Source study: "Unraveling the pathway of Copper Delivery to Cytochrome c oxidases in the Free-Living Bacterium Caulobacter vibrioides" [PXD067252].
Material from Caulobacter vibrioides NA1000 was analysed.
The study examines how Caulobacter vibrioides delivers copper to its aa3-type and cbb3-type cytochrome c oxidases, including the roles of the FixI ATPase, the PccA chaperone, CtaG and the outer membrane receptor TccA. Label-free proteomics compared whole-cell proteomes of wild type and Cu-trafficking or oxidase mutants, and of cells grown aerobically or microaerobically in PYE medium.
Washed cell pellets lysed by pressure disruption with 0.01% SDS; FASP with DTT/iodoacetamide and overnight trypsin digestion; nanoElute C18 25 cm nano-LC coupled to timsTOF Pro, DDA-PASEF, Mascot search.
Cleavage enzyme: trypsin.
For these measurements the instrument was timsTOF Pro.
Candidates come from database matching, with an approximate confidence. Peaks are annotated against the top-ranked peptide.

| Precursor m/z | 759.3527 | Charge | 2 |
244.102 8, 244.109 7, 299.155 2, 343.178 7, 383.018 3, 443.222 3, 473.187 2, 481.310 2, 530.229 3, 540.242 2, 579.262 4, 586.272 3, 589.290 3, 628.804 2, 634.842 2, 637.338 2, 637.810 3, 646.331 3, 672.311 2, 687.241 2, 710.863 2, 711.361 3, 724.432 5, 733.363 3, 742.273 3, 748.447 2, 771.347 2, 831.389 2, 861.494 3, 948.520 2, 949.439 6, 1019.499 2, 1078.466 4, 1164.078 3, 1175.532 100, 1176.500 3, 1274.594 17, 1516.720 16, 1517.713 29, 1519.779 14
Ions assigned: 733.363 (y5) | 949.439 (y7) | 1078.466 (y8) | 1175.532 (y9) | 1274.594 (y10) | 637.810 (y10++) | 244.109 (b2) | 343.178 (b3) | 579.262 (b10++) | 672.311 (b11++) | 628.804 (y10-H2O++) | 1517.713 (precursor)
Candidate sequences:
* GWVPETDEDKWR [0.99]
Elemental formula: C68H96N18O22; Precursor mass error: -2.5 ppm; Matched intensity: 64%; Protein: 3-oxoacyl-[acyl-carrier-protein] synthase 2 (CCNA_01750, A0A0H3CA77); Position in protein: 102-113; Measured neutral mass: 1516.691 Da; Cleavage: one end was not made by the enzyme; Order taken from the database: G1-W2, T6-D7, E8-K10